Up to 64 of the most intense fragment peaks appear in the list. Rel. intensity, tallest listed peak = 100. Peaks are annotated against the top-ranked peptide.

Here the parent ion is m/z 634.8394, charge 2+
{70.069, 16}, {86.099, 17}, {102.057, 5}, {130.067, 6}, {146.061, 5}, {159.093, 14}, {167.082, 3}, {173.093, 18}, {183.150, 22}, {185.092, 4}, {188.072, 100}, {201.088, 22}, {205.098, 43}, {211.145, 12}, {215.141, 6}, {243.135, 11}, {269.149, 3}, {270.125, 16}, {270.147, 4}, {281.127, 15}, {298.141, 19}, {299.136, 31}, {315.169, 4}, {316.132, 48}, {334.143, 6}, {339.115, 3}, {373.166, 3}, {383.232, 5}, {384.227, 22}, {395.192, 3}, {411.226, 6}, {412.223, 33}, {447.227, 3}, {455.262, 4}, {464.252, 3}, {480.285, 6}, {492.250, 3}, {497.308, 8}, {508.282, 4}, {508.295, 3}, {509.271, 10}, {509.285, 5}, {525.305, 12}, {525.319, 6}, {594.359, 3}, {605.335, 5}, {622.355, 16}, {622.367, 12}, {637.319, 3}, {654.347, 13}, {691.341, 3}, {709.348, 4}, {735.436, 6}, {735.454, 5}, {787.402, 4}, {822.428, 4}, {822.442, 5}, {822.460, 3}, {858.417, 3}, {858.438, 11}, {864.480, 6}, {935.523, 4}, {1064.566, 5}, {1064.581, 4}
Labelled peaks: 205.098 -> y1; 334.143 -> y2; 447.227 -> y3; 858.438 -> y7; 201.088 -> b2; 298.141 -> b3; 411.226 -> b4; 508.282 -> b5; 709.348 -> b7; 822.442 -> b8; 935.523 -> b9; 1064.566 -> b10; 316.132 -> y2-H2O; 691.341 -> b7-H2O; 173.093 -> a2; 270.147 -> a3; 383.232 -> a4; 480.285 -> a5; 281.127 -> internal PSN-H2O; 299.136 -> internal PSN; 315.169 -> internal SNI; 412.223 -> internal LPSN; 509.271 -> internal PLPSN; 525.305 -> internal PSNIL; 622.355 -> internal PLPSNI; 654.347 -> internal PSNILE; 86.099 -> immonium L/I; 102.057 -> immonium E; 159.093 -> immonium W
Top candidate: AEPLPSNILEW
Certainty: good
Modified residues: none
Formula: C59H89N13O18
Error: +15.3 ppm
Share of listed intensity explained: 54%
Bonds covered: 8 of 10
Protein: Ubiquitin-conjugating enzyme E2 J2 (UBE2J2, Q8N2K1)
Location: 34-44
Residues whose order the peaks leave open: A1-E2, S6-N7

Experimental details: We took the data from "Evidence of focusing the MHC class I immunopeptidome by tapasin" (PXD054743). In terms of species, the sample is from Homo sapiens. Experimental condition: strain: LCL 721.220; material: B-lymphoblast cell line; genotype: HLA-B*44:02 with tapasin; extract: MHC class I immunoaffinity purified peptides, acid eluted; fraction: 7. Digestion protocol: none (no protease). For these measurements the instrument was TripleTOF 5600.